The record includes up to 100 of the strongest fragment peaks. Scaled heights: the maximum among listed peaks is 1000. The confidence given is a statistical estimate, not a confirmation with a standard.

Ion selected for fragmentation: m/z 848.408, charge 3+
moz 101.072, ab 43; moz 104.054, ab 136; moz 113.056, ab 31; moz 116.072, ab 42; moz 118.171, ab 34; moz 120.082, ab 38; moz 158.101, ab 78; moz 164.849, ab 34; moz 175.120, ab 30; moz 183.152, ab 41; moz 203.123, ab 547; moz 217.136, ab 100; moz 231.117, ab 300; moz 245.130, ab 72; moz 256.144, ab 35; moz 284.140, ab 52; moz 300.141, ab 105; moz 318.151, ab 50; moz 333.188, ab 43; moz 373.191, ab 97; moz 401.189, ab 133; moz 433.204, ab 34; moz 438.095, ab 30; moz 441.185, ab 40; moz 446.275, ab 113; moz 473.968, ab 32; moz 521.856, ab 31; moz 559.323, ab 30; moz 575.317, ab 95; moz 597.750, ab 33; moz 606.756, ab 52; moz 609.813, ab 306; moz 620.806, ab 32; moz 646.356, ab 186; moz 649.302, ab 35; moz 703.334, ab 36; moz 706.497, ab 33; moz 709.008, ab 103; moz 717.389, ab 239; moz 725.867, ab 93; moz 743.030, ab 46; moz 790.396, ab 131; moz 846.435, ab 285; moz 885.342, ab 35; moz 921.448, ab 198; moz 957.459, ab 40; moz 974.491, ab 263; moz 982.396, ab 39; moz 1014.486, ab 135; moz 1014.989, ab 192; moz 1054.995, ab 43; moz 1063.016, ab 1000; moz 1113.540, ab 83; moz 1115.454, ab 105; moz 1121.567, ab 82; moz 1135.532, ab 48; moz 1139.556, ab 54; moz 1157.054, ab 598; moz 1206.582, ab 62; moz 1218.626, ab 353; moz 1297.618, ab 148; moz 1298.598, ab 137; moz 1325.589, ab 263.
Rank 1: MVSTPWFDEPIPFQEAAEIGTR plus a sodium ion in place of a proton (+21.982 Da), site not determined
Confidence in the match: 90%
Next best: none
From protein: Stage IV sporulation protein A (SAMN02745219_02031, A0A1M6HIP2)
Location: 117-138
Measured neutral mass: 2542.202 Da
Interpreted peaks:
175.120: y1 +R
333.188: y3 +GT
446.275: y4 +I
575.317: y5 +E
646.356: y6 +A
717.389: y7 +A
846.435: y8 +E
974.491: y9 +Q
1121.567: y10 +F
1218.626: y11 +P
609.813: y11^2
790.396: y14^2 +E(na)PI
921.448: y16^2 +FD
1014.486: y17^2 +W
1063.016: y18^2 +P
1113.540: y19^2 +T
1157.054: y20^2 +S
1206.582: y21^2 +V
231.117: b2 +MV
318.151: b3 +S
1115.454: b9
1325.589: b11 +PI
957.459: y9-NH3
300.141: b3-H2O
401.189: b4-H2O
203.123: a2
217.136: PF-CO internal
245.130: PF internal
256.144: PW-CO internal
284.140: PW internal
373.191: PFQ internal
101.072: Q immonium
104.054: M immonium
120.082: F immonium
1014.989: y17^2 isotope

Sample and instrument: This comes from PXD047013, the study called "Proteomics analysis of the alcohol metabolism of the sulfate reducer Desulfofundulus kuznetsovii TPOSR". The specimen is from Desulfofundulus sp. TPOSR. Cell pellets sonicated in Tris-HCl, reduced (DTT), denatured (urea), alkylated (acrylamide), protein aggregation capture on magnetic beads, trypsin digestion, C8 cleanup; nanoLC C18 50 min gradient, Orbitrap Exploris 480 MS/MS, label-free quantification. Conditions of this sample: strain: TPOSR (DSM 110707); genome: GCF_011393055.1; material: cells; treatment: methanol (20 mM) as electron donor; time: mid-exponential phase. Enzymatic digestion was performed using trypsin. Instrument: Orbitrap Exploris 480 (fragmentation by HCD).